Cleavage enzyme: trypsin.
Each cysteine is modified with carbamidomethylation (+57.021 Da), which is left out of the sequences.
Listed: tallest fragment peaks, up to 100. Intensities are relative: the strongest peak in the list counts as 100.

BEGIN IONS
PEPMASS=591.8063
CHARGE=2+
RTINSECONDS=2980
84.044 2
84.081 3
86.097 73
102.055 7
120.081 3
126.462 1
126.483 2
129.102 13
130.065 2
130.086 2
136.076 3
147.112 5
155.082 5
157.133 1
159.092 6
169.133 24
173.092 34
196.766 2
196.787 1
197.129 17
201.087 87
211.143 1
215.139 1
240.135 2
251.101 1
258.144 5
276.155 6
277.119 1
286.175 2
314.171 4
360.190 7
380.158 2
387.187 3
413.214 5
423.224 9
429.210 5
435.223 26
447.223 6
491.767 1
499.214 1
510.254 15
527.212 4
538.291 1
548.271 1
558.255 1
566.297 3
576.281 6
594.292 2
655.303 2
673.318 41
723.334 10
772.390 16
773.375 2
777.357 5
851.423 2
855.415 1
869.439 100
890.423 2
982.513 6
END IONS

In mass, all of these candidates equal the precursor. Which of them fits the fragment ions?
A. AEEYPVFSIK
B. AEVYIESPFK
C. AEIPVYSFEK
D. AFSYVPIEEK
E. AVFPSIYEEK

Option C: AEIPVYSFEK. Number of matched b and y ions: 4 for A, 4 for B, 12 for C, 2 for D and 2 for E.

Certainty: 99%
Explained peaks: 869.439 is y7; 201.087 is b2; 86.097 is immonium L/I; 673.318 is y5; 173.092 is a2; 435.223 is y7 2+; 169.133 is int(PV-CO); 197.129 is int(PV); 772.390 is y6; 510.254 is y4; 129.102 is y1-H2O; 723.334 is int(PVYSFE); 423.224 is y3; 102.055 is immonium E; 360.190 is int(PVY); 447.223 is int(PVYS); 982.513 is y8; 276.155 is y2; 258.144 is y2-H2O; 147.112 is y1; 314.171 is b3; 527.212 is int(YSFE); 120.081 is immonium F; 136.076 is immonium Y; 84.081 is immonium K-NH3; 594.292 is int(PVYSF); 851.423 is y7-H2O; 286.175 is a3; 655.303 is y5-H2O; 130.086 is y1-NH3; 84.044 is immonium E-H2O; 277.119 is int(FE); 211.143 is int(IP); 251.101 is int(YS); 491.767 is y8 2+